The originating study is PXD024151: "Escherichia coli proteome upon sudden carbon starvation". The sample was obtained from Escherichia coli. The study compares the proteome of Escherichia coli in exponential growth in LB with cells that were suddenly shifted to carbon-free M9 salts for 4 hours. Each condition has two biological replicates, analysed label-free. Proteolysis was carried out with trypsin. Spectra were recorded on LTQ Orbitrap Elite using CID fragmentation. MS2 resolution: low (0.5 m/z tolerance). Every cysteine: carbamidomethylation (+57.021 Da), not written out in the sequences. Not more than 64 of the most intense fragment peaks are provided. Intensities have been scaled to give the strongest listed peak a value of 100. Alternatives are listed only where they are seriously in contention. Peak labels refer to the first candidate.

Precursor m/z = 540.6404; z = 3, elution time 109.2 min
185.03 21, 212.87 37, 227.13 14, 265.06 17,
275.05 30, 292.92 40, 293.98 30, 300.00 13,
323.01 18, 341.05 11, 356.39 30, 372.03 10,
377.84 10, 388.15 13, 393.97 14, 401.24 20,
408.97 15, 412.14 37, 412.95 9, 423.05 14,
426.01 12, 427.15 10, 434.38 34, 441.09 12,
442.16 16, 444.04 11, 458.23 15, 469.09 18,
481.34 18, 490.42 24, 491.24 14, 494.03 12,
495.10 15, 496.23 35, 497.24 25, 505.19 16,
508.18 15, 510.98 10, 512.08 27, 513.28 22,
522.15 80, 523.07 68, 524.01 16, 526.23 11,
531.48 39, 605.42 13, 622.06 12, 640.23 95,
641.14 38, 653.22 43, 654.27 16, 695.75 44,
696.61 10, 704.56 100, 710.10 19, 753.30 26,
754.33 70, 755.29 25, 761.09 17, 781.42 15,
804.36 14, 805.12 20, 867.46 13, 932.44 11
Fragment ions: 704.56 (y(12)++), 640.23 (b(6) or y(11)++), 754.33 (y(6)), 653.22 (y(5)), 412.14 (b(4)), 434.38 (y(7)++), 275.05 (y(2)), 753.30 (b(7)), 755.29 (y(6) isotope), 185.03 (a(2)), 654.27 (y(5) isotope), 508.18 (b(5)-NH3), 867.46 (y(7)), 341.05 (b(3)), 412.95 (b(4) isotope)
Plausible peptides: {"[Delta:H(2)C(2)]-VSQALDILTYTNKK": 0.85}
PTMs: an acetaldehyde adduct on the N-terminus
Monoisotopic mass: 1618.8930 Da
Error: +3.9 ppm
Explained intensity: 35%
Bonds covered: 7 of 13
Observed mass: 1618.899 Da
Stretches of unproven order: V1-S2, L5-I7, Y10-N12